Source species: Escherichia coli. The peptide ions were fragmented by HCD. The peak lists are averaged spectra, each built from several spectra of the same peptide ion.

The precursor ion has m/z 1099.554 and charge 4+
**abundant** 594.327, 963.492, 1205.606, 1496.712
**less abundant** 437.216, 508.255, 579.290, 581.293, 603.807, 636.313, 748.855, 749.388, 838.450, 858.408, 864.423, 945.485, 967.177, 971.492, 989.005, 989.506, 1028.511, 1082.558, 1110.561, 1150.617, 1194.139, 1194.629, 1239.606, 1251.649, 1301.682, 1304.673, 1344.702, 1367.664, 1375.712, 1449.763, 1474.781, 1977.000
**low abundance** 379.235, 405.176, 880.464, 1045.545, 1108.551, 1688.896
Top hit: GEIHAAGLDVFEQEPLSVDSPLLSMAN[Deamidated]VVAVPHIGSATHETR, 0.98
Elemental formula: C192H304N52O64S | Theoretical neutral mass: 4394.1853 Da | Matched intensity: 72% | Bond coverage: 22 of 41 | Source protein: Glyoxylate/hydroxypyruvate reductase B (ghrB, P37666) | Location: 253-294 | Taxon: Escherichia coli | Stretches of unproven order: G1-H4, L8-D9, P15-S17, V18-D19, S20-L23, S24-M25, A26-V28, G35-A37, T38-R42
Ions assigned: {"FEQ internal": 405.176, "b4": 437.216, "b5": 508.255, "b6": 579.290, "b7": 636.313, "b14^2": 748.855, "y8": 858.408, "b9": 864.423, "y17^2": 880.464, "b10-H2O": 945.485, "b10": 963.492, "y28^3": 967.177, "y9": 971.492, "y19^2": 989.506, "a11": 1082.558, "y10": 1108.551, "b11": 1110.561, "y23^2": 1194.629, "y11": 1205.606, "b12": 1239.606, "b37^3": 1251.649, "y25^2": 1301.682, "y12": 1304.673, "b13": 1367.664, "y13": 1375.712, "y14": 1474.781, "b14": 1496.712}